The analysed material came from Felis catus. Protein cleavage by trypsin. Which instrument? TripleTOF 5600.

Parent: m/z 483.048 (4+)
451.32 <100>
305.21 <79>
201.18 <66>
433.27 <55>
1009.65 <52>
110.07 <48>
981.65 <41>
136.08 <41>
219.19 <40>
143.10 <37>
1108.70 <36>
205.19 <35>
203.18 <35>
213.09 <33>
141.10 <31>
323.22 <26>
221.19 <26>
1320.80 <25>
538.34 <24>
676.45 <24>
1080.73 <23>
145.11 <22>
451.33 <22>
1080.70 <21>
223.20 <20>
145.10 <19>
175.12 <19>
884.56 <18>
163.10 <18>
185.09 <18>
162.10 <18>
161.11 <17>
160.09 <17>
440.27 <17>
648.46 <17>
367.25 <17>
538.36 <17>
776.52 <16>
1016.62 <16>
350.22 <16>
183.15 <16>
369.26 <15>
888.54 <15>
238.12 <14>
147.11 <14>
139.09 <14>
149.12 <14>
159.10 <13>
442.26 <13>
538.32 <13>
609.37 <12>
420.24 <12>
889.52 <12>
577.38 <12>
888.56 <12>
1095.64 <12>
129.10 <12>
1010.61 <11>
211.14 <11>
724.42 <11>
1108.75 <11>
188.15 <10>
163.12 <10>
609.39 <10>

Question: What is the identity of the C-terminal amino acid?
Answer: Residue: lysine (K).

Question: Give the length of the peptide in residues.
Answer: A total of 12 residues.

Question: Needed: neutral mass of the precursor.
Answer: Neutral mass = 4 × (m/z − 1.00728) = 1928.163 Da.

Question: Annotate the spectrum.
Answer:
m/z 451.32: y1 +K(+304.21)
m/z 538.34: y2 +S
m/z 609.39: y3 +A
m/z 724.42: y4 +D
m/z 433.27: b1 +(+304.21)-Q
m/z 1009.65: b6
m/z 1108.70: b7 +V
m/z 1320.80: b9 +PD
m/z 440.27: b5-NH3^2+
m/z 981.65: a6
m/z 367.25: internal PLR
m/z 577.38: internal PLRPL
m/z 676.45: internal PLRPLV

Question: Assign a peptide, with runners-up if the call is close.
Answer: (+304.21)-QPLRPLVPDASK(+304.21)
Confidence: high, 99%

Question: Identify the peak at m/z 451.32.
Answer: m/z 451.32 is identified as y1, representing the last residue (K), charge 1+.

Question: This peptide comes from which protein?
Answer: PDZ and LIM domain protein 7 (PDLIM7, A0ABI7Y8F4), residues 100 to 111.

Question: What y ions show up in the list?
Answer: y1, y2, y3 and y4.

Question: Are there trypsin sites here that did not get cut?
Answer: No missed cleavages.